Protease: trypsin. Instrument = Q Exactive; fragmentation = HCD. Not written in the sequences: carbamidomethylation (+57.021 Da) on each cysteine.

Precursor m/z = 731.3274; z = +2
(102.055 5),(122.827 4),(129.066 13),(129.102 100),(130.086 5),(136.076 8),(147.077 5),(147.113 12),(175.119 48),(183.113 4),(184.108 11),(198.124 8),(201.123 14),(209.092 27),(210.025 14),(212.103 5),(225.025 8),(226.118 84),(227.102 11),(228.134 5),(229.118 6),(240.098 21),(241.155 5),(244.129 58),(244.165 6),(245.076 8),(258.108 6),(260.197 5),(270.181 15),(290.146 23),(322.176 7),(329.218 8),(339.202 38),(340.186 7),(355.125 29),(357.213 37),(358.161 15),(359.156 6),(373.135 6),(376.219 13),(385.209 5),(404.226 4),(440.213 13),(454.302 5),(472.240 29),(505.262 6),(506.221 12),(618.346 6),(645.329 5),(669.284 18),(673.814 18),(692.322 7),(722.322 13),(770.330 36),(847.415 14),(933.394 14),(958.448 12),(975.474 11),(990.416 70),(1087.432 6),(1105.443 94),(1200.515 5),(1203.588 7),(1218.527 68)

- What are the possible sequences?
  DKLDGYTYSEDR (very high, 99%)

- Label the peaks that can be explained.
  102.055,immonium E
136.076,immonium Y
175.119,y1
201.123,LD-CO internal
226.118,b2-H2O
227.102,b2-NH3
229.118,LD internal
244.129,b2
245.076,ED internal
290.146,y2
329.218,a3
339.202,b3-H2O
340.186,b3-NH3
357.213,b3
472.240,b4
506.221,y4
669.284,y5
673.814,y11++
692.322,b6
722.322,p-H2O++
770.330,y6
933.394,y7
990.416,y8
1087.432,y9-H2O
1105.443,y9
1200.515,y10-H2O
1218.527,y10

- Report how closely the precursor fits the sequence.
  Theoretical m/z 731.3283; mass error -1.2 ppm.

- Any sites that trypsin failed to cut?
  Total missed: 1 (after K2).